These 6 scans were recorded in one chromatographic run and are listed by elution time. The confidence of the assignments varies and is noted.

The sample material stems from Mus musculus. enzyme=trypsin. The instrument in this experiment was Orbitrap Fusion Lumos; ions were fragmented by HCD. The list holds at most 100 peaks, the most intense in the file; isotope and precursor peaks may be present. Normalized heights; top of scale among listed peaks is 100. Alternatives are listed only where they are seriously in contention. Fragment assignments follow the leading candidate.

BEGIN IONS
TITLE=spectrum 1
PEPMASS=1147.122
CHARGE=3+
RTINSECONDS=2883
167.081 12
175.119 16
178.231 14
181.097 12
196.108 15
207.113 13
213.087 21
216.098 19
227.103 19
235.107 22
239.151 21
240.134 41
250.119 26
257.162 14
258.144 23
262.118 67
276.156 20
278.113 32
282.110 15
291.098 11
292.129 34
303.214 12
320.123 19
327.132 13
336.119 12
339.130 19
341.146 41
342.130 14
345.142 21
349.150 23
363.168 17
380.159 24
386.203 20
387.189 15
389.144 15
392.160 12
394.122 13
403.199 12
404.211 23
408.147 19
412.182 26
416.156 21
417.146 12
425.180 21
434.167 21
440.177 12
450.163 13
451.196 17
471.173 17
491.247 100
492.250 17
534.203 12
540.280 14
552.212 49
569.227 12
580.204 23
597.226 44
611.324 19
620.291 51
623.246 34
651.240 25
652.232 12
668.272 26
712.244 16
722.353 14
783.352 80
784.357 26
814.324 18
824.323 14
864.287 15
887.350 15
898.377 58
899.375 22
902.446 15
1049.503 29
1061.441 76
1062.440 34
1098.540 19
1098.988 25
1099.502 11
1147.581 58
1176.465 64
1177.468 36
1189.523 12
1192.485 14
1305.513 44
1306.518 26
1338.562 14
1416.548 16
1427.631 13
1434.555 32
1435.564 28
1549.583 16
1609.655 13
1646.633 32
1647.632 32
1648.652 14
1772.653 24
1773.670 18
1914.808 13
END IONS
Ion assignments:
276.16 y2
404.21 y3
491.25 y4
620.29 y5
783.35 y6
898.38 y7
1061.44 y8
1176.47 y9
1305.51 y10
1434.56 y11
1549.58 y12
1646.63 y13
320.12 b3
434.17 b4
597.23 b5
668.27 b6
1427.63 b12
258.14 y2-H2O
386.20 y3-H2O
387.19 y3-NH3
1416.55 y11-H2O
416.16 b4-H2O
417.15 b4-NH3
580.20 b5-NH3
651.24 b6-NH3
292.13 a3
207.11 int. YA-CO
213.09 int. PD
216.10 int. SQ
227.10 int. PE
235.11 int. YA
250.12 int. NY-CO
257.16 int. QK
262.12 int. FN
278.11 int. NY
327.13 int. ESQ-H2O
341.15 int. PEN
342.13 int. PDE
345.14 int. ESQ
349.15 int. NYA
363.17 int. AYQ
394.12 int. DYD
412.18 int. PENA
425.18 int. FNY
471.17 int. PDEE
492.25 y4 isotope
784.36 y6 isotope
899.38 y7 isotope
1062.44 y8 isotope
1177.47 y9 isotope
1306.52 y10 isotope
1435.56 y11 isotope
1647.63 y13 isotope
Plausible peptides:
1. GDFNYAYQKPENAAGS(ph)PDEEDYDYESQEK (confidence 0.99)
Order taken from the database: G1-F3, Y7-N12, A13-S16, E28-K29

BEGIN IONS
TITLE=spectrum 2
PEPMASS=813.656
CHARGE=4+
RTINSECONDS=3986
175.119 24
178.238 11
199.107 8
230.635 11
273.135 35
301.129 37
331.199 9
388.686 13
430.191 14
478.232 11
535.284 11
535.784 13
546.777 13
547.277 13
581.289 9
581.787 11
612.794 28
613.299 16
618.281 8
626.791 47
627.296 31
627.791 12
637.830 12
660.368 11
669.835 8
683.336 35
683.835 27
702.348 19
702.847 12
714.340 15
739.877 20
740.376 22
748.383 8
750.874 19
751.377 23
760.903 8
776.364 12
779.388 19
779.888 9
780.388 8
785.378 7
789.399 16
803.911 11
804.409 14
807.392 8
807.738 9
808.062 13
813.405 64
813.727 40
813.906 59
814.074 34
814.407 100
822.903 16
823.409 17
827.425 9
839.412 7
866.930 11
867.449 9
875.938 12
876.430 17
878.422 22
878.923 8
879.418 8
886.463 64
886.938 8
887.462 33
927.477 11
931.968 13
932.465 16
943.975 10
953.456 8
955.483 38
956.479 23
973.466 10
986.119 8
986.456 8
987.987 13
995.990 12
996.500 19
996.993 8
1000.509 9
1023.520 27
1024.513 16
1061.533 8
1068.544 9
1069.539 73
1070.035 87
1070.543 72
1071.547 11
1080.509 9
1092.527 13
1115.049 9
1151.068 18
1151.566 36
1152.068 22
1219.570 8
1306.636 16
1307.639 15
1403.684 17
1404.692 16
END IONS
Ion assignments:
175.12 y1
660.37 y6
789.40 y7
886.46 y8
1023.52 y9
1306.64 y12
1403.68 y13
702.35 y13^2
750.87 y14^2
779.39 y15^2
822.90 y16^2
886.94 y17^2
714.34 b6
827.43 b7
955.48 b8
1092.53 b9
546.78 b9^2
626.79 b10^2
683.34 b11^2
739.88 b12^2
803.91 b13^2
875.94 b15^2
878.42 y17-NH3^2
618.28 b10-NH3^2
866.93 b15-H2O^2
813.41 prec^4
478.23 int. PPPAD
547.28 b9^2 isotope
627.30 b10^2 isotope
683.84 b11^2 isotope
702.85 y13^2 isotope
740.38 b12^2 isotope
751.38 y14^2 isotope
779.89 y15^2 isotope
780.39 y15^2 2nd isotope
804.41 b13^2 isotope
823.41 y16^2 isotope
878.92 y17-NH3^2 isotope
879.42 y17-NH3^2 2nd isotope
887.46 y8 isotope
956.48 b8 isotope
1307.64 y12 isotope
1404.69 y13 isotope
Plausible peptides:
1. RGEIEELQHC(cam)LLQSGPPPADHPEAAETLR selected as M+1 (confidence 0.85)
2. RGEIEELQHC(cam)LLQ(deam)SGPPPADHPEAAETLR (confidence 0.05)
Either deamidation, or the instrument picked a heavier isotope.
Order taken from the database: R1-E6, P18-D20, A24-L28

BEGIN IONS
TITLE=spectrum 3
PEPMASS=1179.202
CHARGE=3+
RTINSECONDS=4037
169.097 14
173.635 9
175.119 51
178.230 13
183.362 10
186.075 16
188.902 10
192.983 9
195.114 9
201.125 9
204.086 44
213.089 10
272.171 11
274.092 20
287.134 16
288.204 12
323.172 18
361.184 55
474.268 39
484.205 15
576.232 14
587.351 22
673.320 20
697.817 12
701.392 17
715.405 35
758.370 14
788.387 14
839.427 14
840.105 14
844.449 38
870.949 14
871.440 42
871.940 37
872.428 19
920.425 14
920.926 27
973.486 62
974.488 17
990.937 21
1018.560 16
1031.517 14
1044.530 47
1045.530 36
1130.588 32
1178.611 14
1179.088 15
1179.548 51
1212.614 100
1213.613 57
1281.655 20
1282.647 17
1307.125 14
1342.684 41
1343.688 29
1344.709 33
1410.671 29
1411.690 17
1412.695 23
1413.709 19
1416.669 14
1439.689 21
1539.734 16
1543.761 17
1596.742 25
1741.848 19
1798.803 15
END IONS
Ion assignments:
175.12 y1
361.18 y3
474.27 y4
587.35 y5
715.41 y6
844.45 y7
973.49 y8
1044.53 y9
1212.61 y11
484.21 b5
1439.69 b14
920.93 b18^2
287.13 y2-NH3
1281.66 y12-H3PO4
1410.67 y13-H3PO4
1539.73 y14-H3PO4
1596.74 y15-H3PO4
1798.80 y17-H3PO4
169.10 int. PA
974.49 y8 isotope
1045.53 y9 isotope
1213.61 y11 isotope
1282.65 y12-H3PO4 isotope
Plausible peptides:
1. VDGPDVALKDSDQVAQSDGEES(ph)PAAEEQLLGER selected as M+1 (confidence 0.98)
Order taken from the database: V1-D5, V6-V14, A15-D18, G19-S22, P23-A24, G31-E32

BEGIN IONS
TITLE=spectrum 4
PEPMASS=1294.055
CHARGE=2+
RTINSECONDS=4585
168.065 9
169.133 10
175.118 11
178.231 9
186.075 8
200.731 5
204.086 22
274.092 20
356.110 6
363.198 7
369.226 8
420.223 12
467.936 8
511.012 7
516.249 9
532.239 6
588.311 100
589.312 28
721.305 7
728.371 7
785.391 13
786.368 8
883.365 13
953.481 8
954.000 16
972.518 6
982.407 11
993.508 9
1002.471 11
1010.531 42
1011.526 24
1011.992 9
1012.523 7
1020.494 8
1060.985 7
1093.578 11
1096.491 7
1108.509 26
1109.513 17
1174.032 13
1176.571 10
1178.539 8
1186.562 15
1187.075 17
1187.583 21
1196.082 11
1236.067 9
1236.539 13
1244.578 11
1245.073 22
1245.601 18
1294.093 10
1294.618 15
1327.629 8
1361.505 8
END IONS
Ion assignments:
175.12 y1
363.20 y3
420.22 y4
588.31 y6
883.37 y9
1108.51 y11
982.41 b9
728.37 y8-H3PO4
785.39 y9-H3PO4
1010.53 y11-H3PO4
1244.58 prec-H3PO4^2
589.31 y6 isotope
1011.53 y11-H3PO4 isotope
1012.52 y11-H3PO4 2nd isotope
1109.51 y11 isotope
1245.07 prec-H3PO4^2 isotope
Plausible peptides:
1. GMYDGPVFDLTTT(ph)PKGGT(ph)PAGSTR selected as M+1 (confidence 0.60)
2. GMYDGPVFDLT(ph)TTPKGGT(ph)PAGSTR selected as M+1 (confidence 0.20)
3. GMY(ph)DGPVFDLTTTPKGGT(ph)PAGSTR selected as M+1 (confidence 0.05)
Too few site-determining ions to place the modification firmly.

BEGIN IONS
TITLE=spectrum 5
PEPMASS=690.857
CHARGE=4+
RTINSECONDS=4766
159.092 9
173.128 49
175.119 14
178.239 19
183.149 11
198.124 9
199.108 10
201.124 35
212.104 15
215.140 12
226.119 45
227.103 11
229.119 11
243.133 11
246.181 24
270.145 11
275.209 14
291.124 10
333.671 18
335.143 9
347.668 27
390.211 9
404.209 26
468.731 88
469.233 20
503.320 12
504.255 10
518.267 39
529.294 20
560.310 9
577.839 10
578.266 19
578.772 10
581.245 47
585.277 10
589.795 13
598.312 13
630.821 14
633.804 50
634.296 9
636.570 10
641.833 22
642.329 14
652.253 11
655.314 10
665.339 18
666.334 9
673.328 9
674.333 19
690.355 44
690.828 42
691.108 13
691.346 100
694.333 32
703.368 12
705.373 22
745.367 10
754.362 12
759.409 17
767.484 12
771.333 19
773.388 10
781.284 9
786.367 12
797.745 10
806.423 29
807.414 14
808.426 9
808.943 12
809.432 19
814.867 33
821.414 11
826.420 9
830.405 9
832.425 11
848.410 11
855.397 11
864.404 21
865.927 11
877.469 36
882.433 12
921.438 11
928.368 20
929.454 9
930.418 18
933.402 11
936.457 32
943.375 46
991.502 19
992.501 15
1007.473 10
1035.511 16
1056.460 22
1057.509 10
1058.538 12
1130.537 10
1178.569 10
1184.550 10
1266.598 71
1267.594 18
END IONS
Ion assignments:
275.21 y2
503.32 y4
705.37 y6
806.42 y7
877.47 y8
991.50 y9
560.31 y10^2
759.41 y14^2
808.94 y15^2
201.12 b2
1007.47 b10
821.41 b16^2
270.15 b3-H2O
1178.57 b23-NH3^2
173.13 a2
992.50 y9 isotope
Plausible peptides:
1. SLST(-h2o)SGESLYHVLGLDKNATSDDIKK (confidence 0.25)
2. SLS(-h2o)TSGESLYHVLGLDKNATSDDIKK (confidence 0.20)
3. SLSTS(-h2o)GESLYHVLGLDKNATSDDIKK (confidence 0.20)
4. SLSTSGES(-h2o)LYHVLGLDKNATSDDIKK (confidence 0.20)
Too few site-determining ions to place the modification firmly.

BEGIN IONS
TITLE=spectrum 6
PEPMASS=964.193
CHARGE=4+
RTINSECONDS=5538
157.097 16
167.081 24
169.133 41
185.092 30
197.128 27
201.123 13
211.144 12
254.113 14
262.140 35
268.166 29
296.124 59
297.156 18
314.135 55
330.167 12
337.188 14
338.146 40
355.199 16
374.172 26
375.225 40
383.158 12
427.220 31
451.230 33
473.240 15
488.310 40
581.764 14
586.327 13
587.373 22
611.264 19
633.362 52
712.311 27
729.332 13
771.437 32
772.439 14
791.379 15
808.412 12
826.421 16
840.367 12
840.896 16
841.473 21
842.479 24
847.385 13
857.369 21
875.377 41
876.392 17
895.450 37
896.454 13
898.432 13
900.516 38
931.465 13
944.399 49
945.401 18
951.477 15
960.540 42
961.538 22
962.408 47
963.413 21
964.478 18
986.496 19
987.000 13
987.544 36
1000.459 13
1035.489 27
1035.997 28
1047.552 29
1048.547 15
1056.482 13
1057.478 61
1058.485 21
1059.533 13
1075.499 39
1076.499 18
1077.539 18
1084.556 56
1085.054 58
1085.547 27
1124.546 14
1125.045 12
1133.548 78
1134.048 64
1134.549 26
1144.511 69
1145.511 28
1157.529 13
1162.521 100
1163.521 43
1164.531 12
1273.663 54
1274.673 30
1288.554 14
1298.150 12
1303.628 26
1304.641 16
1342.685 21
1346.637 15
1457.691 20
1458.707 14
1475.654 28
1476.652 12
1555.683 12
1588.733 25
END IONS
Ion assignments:
771.44 y7
931.47 y8
1303.63 y12
201.12 b2
330.17 b3
772.44 y7 isotope
1304.64 y12 isotope
Plausible peptides:
1. LSEMSVTLMRDPSMS(ph)PLGAATLT(ph)PSSTC(cam)PSLIEGR selected as M+1 (confidence 0.10)
2. LSEMSVTLMRDPS(ph)MS(ph)PLGAATLTPSSTC(cam)PSLIEGR selected as M+1 (confidence 0.10)
3. LSEMS(ph)VTLMRDPSMS(ph)PLGAATLTPSSTC(cam)PSLIEGR selected as M+1 (confidence 0.05)
4. LSEMSVTLMRDPS(ph)MSPLGAATLT(ph)PSSTC(cam)PSLIEGR selected as M+1 (confidence 0.05)
Too few site-determining ions to place the modification firmly.